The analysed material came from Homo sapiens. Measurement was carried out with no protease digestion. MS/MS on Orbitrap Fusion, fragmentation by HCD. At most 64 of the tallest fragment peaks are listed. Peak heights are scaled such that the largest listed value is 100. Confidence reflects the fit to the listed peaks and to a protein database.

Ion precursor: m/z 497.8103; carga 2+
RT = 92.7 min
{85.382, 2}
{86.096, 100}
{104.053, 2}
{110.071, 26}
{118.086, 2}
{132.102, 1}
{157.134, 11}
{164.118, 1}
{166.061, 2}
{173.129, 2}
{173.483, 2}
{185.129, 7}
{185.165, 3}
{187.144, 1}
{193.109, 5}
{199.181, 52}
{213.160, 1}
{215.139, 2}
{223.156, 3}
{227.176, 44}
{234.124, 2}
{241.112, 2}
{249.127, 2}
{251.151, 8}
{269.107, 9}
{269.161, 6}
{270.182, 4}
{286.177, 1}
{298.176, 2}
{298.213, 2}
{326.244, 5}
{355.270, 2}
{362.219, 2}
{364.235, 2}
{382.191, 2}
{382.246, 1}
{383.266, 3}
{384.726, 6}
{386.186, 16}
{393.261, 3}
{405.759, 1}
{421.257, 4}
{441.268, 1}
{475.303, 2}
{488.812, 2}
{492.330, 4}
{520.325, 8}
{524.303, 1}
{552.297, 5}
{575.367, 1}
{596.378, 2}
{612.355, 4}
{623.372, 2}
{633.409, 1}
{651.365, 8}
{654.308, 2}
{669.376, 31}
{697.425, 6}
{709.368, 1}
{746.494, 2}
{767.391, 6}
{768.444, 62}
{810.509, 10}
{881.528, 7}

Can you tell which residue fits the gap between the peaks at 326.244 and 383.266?
The observed gap, 57.022, agrees with the residue mass of glycine (G), 57.021.

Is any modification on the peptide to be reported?
The answer is no.

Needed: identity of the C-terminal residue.
V, that is, valine.

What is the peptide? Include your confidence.
ILVGLLHMV (99%)

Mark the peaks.
- imm L/I, 86.096
- imm M, 104.053
- imm H, 110.071
- y1, 118.086
- internal LV-CO, 185.165
- a2, 199.181
- internal LV, 213.160
- internal LH-CO, 223.156
- b2, 227.176
- internal HM-CO, 241.112
- y2, 249.127
- internal LH, 251.151
- internal HM, 269.107
- internal LVG, 270.182
- b3, 326.244
- a4, 355.270
- internal LLH, 364.235
- internal LHM, 382.191
- b4, 383.266
- y7++, 384.726
- y3, 386.186
- internal GLLH, 421.257
- y8++, 441.268
- y5, 612.355
- y6, 669.376
- b7, 746.494
- y7, 768.444
- y8, 881.528
Likely also present: AILTTLIHL (2+, m/z 497.82): y1 132.102, b2 185.129, y2 269.161, b3 298.213, y3 382.246, y5 596.378, y6 697.425, y7 810.509